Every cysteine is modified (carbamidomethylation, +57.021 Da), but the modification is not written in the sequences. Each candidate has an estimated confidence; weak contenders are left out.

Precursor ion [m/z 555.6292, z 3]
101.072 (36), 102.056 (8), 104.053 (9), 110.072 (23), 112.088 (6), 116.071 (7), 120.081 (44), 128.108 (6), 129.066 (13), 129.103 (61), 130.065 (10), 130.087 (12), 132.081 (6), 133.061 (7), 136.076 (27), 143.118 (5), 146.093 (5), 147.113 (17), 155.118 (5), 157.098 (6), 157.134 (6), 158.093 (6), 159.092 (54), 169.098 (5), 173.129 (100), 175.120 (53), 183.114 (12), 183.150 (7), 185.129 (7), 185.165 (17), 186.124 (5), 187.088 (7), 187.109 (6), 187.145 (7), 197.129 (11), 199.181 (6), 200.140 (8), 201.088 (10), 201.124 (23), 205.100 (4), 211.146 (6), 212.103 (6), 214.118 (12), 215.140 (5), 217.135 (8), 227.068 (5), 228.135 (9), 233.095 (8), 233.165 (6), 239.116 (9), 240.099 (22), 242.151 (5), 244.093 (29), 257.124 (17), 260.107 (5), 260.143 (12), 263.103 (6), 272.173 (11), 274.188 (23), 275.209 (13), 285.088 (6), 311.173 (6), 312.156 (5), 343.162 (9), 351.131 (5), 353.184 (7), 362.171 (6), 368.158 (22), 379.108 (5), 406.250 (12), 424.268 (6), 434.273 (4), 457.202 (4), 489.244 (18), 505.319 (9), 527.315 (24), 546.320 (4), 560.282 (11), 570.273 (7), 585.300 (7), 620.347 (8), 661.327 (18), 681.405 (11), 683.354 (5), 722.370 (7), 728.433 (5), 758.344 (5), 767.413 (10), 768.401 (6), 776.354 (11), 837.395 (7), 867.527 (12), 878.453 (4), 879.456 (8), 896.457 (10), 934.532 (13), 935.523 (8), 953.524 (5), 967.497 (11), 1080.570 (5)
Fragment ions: y1 147.113, y2 275.209, y3 406.250, y4 505.319, y5 620.347, y6 767.413, y7 896.457, y8 967.497, y9 1080.570, b2 201.124, b5 585.300, y1-H2O 129.103, y1-NH3 130.087, y7-H2O 878.453, b2-H2O 183.114, b3-H2O 311.173, b3-NH3 312.156, a2 173.129, internal-FDV 362.171, immonium Q 101.072, immonium E 102.056, immonium M 104.053, immonium F 120.081
Peptide: TVQQQLAEFDVMKK
P(correct): 0.99
Competing matches: none close
Modifications: none
Theoretical neutral mass: 1663.8603 Da
Precursor error: +3.3 ppm
Intensity explained: 35%
From protein: Kinesin heavy chain (kin, P48467)
Residues: 731-744
Order not fixed by the main ion series: T1-V2

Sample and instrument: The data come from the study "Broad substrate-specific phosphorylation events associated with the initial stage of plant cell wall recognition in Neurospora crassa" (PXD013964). Sample: Neurospora crassa. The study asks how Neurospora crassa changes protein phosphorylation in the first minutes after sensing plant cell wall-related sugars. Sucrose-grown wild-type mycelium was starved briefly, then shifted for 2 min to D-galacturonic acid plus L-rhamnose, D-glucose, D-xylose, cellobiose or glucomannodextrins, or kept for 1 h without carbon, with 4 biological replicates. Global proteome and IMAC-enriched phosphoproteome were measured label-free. Enzyme used for proteolysis: trypsin. For these measurements the instrument was Q Exactive.